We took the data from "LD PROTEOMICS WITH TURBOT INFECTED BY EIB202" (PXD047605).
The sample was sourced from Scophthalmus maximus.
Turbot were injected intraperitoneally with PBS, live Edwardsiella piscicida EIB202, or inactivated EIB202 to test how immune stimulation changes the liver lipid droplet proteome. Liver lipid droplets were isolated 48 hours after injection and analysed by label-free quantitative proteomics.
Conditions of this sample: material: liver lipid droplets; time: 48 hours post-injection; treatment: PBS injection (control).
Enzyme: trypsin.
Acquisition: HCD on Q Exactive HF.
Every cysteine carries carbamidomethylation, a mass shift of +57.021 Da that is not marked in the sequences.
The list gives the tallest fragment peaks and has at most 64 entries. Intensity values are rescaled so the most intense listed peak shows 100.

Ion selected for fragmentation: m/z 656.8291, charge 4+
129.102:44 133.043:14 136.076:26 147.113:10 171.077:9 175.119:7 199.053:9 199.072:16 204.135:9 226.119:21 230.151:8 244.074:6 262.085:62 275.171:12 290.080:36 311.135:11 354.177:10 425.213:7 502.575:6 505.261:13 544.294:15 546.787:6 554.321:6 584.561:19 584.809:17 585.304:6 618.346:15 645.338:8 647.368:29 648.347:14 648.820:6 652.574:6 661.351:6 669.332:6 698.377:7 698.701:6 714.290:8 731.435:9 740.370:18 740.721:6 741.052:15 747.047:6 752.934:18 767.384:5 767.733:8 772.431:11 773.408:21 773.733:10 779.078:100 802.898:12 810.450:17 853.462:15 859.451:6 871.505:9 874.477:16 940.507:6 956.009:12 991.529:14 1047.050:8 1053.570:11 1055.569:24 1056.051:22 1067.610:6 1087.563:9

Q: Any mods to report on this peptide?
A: Negative.

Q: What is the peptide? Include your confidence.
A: CEPQQAYQDGHRPVQVIITEAGK
Conf.: 0.99

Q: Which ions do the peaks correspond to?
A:
m/z 779.078: y21+++
m/z 262.085: a2
m/z 129.102: y1-H2O
m/z 290.080: b2
m/z 136.076: imm(Y)
m/z 226.119: int(PQ)
m/z 584.561: y21++++
m/z 752.934: y14++
m/z 584.809: y21++++ isotope
m/z 810.450: y15++
m/z 874.477: y16++
m/z 618.346: y6
m/z 133.043: a1
m/z 991.529: y18++
m/z 505.261: y5
m/z 956.009: y17++
m/z 275.171: y3
m/z 147.113: y1
m/z 354.177: int(PQQ)
m/z 204.135: y2
m/z 731.435: y7
m/z 1047.050: y19-NH3++
m/z 714.290: b6
m/z 425.213: int(PQQA)
m/z 661.351: y18+++
m/z 652.574: precursor-NH3++++